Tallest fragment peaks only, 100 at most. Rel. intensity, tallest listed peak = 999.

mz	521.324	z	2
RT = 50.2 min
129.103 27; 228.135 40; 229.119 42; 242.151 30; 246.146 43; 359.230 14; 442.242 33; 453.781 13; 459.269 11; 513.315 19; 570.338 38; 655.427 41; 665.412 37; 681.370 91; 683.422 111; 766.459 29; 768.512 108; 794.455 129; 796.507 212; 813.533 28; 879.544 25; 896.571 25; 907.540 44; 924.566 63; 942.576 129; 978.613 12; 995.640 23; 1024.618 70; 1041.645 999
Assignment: DIRGKLLQV (moderate, 80%); else RLGDKILQV (very low, 10%)
Different peptides fit this precursor.
Neutral mass: 1040.633 Da
Peak annotations for the leading candidate: 1041.645 is precursor+; 796.507 is b7+; 683.422 is b6+; 768.512 is a7+; 924.566 is b8+; 907.540 is b8-NH3+; 246.146 is y2+; 229.119 is b2+; 655.427 is a6+; 228.135 is y2-H2O+; 570.338 is b5+; 665.412 is b6-H2O+; 442.242 is b4+; 813.533 is y7+; 896.571 is a8+; 359.230 is y3+; 453.781 is b8-H2O++

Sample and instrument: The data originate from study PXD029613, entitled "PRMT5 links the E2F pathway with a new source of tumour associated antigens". Species: Homo sapiens. Sample conditions: strain: HCT116; material: colon cancer cells. Proteolytic digestion was not part of the sample preparation. The instrument in this experiment was Orbitrap Fusion Lumos.